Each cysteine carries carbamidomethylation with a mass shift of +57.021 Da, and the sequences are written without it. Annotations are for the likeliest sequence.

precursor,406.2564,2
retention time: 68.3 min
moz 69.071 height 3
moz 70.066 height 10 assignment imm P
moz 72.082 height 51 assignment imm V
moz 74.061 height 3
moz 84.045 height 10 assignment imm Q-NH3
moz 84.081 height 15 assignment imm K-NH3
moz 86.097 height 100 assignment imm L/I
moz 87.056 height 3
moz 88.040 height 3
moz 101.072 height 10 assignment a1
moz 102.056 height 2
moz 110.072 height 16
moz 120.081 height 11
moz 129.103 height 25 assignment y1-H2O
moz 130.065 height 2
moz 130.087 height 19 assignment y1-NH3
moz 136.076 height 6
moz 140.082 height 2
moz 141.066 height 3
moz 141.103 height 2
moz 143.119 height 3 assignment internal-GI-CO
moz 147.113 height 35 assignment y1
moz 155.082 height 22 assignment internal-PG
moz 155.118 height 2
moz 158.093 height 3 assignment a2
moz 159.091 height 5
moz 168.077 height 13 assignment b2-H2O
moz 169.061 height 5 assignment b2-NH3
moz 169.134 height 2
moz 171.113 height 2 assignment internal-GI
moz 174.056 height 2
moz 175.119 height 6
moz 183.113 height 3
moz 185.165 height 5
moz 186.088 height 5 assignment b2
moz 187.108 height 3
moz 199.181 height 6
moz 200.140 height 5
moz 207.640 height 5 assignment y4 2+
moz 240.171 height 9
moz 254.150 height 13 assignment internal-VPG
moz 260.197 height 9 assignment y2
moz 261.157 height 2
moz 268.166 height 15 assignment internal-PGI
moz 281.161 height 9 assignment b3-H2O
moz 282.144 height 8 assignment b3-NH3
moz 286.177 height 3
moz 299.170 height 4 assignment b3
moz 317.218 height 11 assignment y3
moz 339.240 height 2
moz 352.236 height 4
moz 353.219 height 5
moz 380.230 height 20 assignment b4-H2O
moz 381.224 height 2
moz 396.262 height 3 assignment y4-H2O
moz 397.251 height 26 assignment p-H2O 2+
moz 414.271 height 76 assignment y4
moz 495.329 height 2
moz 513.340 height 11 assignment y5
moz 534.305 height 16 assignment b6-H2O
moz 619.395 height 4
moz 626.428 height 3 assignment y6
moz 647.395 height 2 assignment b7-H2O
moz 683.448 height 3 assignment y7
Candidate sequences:
1) QGIVPGIK | almost certain, 99%
PTMs: none; Error: +2.3 ppm; Intensity explained: 81%; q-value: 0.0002; Protein: Fructose-bisphosphate aldolase 2 (aldo-2, P46563); Position in protein: 104-111; Neutral mass: 810.498 Da

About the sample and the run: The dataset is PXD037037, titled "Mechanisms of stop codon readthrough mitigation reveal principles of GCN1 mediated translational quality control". Species listed for the study: Caenorhabditis elegans and Homo sapiens. Digestion protease: trypsin. Recorded with HCD fragmentation (instrument: Q Exactive HF).